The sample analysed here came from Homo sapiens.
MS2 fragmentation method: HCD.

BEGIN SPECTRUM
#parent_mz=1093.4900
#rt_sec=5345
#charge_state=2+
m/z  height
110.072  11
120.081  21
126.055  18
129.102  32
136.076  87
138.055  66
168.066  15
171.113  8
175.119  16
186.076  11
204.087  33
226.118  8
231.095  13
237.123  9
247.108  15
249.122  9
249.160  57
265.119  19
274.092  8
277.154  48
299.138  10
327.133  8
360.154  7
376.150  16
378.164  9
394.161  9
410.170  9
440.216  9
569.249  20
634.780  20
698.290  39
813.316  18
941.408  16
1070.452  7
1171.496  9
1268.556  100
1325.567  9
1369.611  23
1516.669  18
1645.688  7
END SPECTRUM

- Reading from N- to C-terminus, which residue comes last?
  R = arginine.

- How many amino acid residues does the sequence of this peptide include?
  Length: 17 residues.

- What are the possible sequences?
  1. LYYTEFTPTEKDEYAC[Carbamidomethyl]R [firm]

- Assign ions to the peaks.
  m/z 175.119: y1
m/z 569.249: y4
m/z 698.290: y5
m/z 813.316: y6
m/z 941.408: y7
m/z 1070.452: y8
m/z 1171.496: y9
m/z 1268.556: y10
m/z 634.780: y10++
m/z 1369.611: y11
m/z 1516.669: y12
m/z 277.154: b2
m/z 440.216: b3
m/z 249.160: a2
m/z 231.095: int(TE)
m/z 237.123: int(YT-CO)
m/z 247.108: int(YT-H2O)
m/z 249.122: int(FT)
m/z 265.119: int(YT)
m/z 299.138: int(YY-CO)
m/z 327.133: int(YY)
m/z 360.154: int(TEF-H2O)
m/z 376.150: int(YTE-H2O)
m/z 378.164: int(TEF)
m/z 394.161: int(YTE)
m/z 120.081: imm. F
m/z 136.076: imm. Y

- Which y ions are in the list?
  y1, y4, y5, y6, y7, y8, y9, y10, y11 and y12.

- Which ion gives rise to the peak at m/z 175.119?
  m/z 175.119 is identified as y1, representing the last residue (R), charge 1+.

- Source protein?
  Beta-2-microglobulin (B2M, P61769), residues 85 to 101.